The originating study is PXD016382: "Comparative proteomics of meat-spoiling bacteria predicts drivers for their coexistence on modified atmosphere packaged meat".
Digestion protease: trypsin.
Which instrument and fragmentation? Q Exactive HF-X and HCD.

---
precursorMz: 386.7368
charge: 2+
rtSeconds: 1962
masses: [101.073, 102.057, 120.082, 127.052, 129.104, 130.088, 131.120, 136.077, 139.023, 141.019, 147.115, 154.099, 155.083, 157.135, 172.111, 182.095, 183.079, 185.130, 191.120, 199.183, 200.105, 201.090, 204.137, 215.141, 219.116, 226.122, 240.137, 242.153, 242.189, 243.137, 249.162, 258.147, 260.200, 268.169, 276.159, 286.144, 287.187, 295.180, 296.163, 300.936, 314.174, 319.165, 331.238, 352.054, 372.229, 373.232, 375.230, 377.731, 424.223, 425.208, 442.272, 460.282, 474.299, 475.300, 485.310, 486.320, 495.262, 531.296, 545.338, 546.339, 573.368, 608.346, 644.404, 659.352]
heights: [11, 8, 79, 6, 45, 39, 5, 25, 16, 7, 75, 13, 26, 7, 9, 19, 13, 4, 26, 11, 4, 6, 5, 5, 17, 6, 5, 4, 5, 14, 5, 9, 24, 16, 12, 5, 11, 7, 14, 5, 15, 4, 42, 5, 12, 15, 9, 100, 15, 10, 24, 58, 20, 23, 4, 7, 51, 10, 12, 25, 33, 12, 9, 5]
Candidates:
1) QAIEALK	0.99
PTMs: none | Calculated monoisotopic mass: 771.4491 Da | Explained intensity: 60% | Backbone bonds with an ion: 6 of 6
Peak assignments: 101.07 [a1], 102.06 [immonium E], 129.10 [y1-H2O], 130.09 [y1-NH3], 147.12 [y1], 157.14 [int(AI-CO)], 172.11 [a2], 182.10 [b2-H2O], 183.08 [b2-NH3], 185.13 [int(AI)], 200.11 [b2], 201.09 [int(EA)], 215.14 [int(IE-CO)], 242.19 [y2-H2O], 243.14 [int(IE)], 260.20 [y2], 287.19 [y5²⁺], 295.18 [b3-H2O], 296.16 [b3-NH3], 314.17 [int(AIE)], 331.24 [y3], 377.73 [parent-H2O²⁺], 424.22 [b4-H2O], 425.21 [b4-NH3], 442.27 [y4-H2O], 460.28 [y4], 495.26 [b5-H2O], 573.37 [y5], 608.35 [b6-H2O], 644.40 [y6]